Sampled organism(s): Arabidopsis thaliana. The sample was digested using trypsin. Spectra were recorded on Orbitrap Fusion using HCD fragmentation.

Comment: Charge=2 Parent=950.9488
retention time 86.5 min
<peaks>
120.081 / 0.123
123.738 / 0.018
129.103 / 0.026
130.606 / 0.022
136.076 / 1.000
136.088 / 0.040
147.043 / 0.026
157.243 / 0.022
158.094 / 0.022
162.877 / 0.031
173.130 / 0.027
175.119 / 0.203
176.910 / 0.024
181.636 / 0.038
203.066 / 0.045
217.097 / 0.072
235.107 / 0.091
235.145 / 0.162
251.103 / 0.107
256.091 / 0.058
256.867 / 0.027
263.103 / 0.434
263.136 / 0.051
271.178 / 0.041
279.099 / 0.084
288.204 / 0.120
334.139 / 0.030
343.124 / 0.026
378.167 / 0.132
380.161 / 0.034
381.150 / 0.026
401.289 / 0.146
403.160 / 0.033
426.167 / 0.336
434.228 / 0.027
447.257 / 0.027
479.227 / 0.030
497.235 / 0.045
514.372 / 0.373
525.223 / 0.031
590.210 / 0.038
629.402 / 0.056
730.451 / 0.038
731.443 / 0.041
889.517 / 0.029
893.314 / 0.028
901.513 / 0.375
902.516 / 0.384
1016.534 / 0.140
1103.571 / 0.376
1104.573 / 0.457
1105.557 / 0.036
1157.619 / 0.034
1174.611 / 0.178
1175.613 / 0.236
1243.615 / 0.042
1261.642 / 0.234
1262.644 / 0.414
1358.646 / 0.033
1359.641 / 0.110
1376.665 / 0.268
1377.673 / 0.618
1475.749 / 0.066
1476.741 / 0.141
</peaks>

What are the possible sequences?
FDYVDSASDGNTDIIIR
Match confidence: 99%

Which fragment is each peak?
175.119 -> y1, 288.204 -> y2, 401.289 -> y3, 514.372 -> y4, 629.402 -> y5, 730.451 -> y6, 901.513 -> y8, 1016.534 -> y9, 1103.571 -> y10, 1174.611 -> y11, 1261.642 -> y12, 1376.665 -> y13, 1475.749 -> y14, 263.103 -> b2, 426.167 -> b3, 158.094 -> y1-NH3, 271.178 -> y2-NH3, 1358.646 -> y13-H2O, 1359.641 -> y13-NH3, 235.107 -> a2, 203.066 -> DS internal, 251.103 -> DY-CO internal, 279.099 -> DY internal, 378.167 -> DYV internal, 120.081 -> Imm-F, 136.076 -> Imm-Y, 902.516 -> y8 iso1, 1104.573 -> y10 iso1, 1175.613 -> y11 iso1

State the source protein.
Histone-lysine N-methyltransferase ASHR2 (ASHR2, Q9ZUM9), residues 238 to 254 (not unique: other genes encoding it, 3).

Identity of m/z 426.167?
Identity of m/z 426.167: b3 - the first 3 residues (FDY), charge 1+.